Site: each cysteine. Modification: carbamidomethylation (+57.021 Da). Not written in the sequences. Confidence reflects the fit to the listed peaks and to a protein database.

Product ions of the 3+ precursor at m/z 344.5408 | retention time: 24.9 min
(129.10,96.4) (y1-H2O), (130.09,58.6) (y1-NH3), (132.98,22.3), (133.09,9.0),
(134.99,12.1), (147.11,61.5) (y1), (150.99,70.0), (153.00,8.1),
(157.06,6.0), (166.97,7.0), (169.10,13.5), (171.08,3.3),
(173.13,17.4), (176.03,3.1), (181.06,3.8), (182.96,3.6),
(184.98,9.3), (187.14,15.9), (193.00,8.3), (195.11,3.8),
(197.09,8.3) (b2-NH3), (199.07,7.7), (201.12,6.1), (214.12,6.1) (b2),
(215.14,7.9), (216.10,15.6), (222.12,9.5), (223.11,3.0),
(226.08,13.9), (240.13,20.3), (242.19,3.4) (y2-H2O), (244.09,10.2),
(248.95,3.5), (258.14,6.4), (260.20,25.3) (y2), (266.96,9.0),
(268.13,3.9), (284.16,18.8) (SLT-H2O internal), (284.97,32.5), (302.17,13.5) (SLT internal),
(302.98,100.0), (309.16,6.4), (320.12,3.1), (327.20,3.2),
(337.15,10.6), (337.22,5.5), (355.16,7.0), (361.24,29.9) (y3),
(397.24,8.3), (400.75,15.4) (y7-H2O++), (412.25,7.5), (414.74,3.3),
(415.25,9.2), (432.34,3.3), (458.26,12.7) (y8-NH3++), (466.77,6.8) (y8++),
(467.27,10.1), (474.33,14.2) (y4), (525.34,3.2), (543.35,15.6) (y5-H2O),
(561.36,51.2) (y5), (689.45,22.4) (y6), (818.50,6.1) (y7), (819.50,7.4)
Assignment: VNEKSLTLK
P(correct): 99%
Precursor error: -1.6 ppm; Matched intensity: 46%; Backbone bonds with an ion: 8 of 8; Observed mass: 1030.601 Da

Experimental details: Sample from Homo sapiens. Protease: trypsin. The experiment used HCD for fragmentation.